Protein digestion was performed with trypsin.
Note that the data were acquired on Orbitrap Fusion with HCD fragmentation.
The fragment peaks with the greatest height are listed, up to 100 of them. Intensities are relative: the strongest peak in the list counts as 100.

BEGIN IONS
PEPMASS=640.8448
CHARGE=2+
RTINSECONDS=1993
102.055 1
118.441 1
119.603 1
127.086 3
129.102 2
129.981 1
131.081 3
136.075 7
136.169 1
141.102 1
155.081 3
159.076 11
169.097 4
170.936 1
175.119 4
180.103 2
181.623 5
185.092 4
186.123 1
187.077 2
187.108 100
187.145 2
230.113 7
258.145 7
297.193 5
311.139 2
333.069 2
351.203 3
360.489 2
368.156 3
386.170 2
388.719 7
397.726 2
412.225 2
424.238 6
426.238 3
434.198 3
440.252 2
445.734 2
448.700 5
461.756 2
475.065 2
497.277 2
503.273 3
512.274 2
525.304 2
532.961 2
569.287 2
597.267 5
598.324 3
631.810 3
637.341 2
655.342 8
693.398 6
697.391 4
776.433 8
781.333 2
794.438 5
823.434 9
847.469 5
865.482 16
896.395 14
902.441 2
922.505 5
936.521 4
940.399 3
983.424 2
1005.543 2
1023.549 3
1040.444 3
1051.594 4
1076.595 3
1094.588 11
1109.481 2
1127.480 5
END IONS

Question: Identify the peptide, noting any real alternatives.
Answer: SAAPAKEPAVTAPA [99%]

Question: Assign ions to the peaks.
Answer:
102.06 → E immonium
131.08 → a2
159.08 → b2
169.10 → y2-H2O
187.11 → y2
230.11 → b3
258.15 → y3
297.19 → int PAK
412.23 → b9++
426.24 → int PAKE
440.25 → y5-H2O
461.76 → b10++
503.27 → b11-H2O++
512.27 → b11++
637.34 → b7-H2O
655.34 → b7
823.43 → b9
865.48 → y9-H2O
922.51 → b10
936.52 → y10-H2O
1005.54 → b11-H2O
1023.55 → b11
1051.59 → y11
1076.60 → b12-H2O
1094.59 → b12